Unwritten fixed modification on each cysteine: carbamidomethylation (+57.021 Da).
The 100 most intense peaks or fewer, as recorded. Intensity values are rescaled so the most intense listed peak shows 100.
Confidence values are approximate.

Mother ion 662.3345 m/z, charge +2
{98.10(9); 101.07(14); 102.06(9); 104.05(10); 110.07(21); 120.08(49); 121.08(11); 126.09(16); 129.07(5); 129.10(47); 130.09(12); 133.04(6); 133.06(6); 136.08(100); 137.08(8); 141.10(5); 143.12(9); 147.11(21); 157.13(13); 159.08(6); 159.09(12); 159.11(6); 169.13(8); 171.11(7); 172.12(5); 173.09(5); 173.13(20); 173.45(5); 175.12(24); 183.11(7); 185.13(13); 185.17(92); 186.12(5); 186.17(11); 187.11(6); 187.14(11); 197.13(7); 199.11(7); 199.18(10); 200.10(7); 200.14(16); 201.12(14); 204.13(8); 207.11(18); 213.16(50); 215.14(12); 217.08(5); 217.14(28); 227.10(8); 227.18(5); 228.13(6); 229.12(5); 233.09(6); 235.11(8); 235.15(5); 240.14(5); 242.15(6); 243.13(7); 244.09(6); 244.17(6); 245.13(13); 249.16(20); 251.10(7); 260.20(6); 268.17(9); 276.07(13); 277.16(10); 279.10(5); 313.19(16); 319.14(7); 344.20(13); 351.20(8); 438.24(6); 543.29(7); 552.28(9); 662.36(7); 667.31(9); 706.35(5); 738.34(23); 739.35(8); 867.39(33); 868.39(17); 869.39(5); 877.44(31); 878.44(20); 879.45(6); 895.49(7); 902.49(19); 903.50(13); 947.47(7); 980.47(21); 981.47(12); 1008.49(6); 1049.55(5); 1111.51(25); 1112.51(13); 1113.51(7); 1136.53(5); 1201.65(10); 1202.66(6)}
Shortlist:
1) VIMLEADNSFGK [0.99]
PTMs: none | Chemical formula: C58H94N14O19S | Error: +0.3 ppm | Matched intensity: 40% | Cleavages seen: 10 of 11 | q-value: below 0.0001 | Measured neutral mass: 1322.654 Da | Residues whose order the peaks leave open: V1-I2
Fragment ions:
  147.11 y1
  204.13 y2
  351.20 y3
  438.24 y4
  552.28 y5
  667.31 y6
  738.34 y7
  867.39 y8
  980.47 y9
  1111.51 y10
  213.16 b2
  344.20 b3
  129.10 y1-H2O
  130.09 y1-NH3
  186.12 y2-H2O
  187.11 y2-NH3
  185.17 a2
  102.06 imm. E
  104.05 imm. M
  120.08 imm. F
  186.17 a2 isotope
  739.35 y7 isotope
  868.39 y8 isotope
  869.39 y8 2nd isotope
  981.47 y9 isotope
  1112.51 y10 isotope
  1113.51 y10 2nd isotope

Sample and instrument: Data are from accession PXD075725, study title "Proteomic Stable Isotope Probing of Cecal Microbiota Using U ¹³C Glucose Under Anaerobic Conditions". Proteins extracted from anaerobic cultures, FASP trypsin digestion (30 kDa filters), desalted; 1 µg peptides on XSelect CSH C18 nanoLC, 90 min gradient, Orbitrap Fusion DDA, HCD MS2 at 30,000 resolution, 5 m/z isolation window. The sample: organism: mouse cecal microbiota; treatment: 100% U-13C glucose labelling; medium: deoxygenated M9 medium with 0.3 g/L sodium thioglycolate; setting: anaerobic incubation. Protease used: trypsin. Instrument = Orbitrap Fusion Lumos; fragmentation = HCD.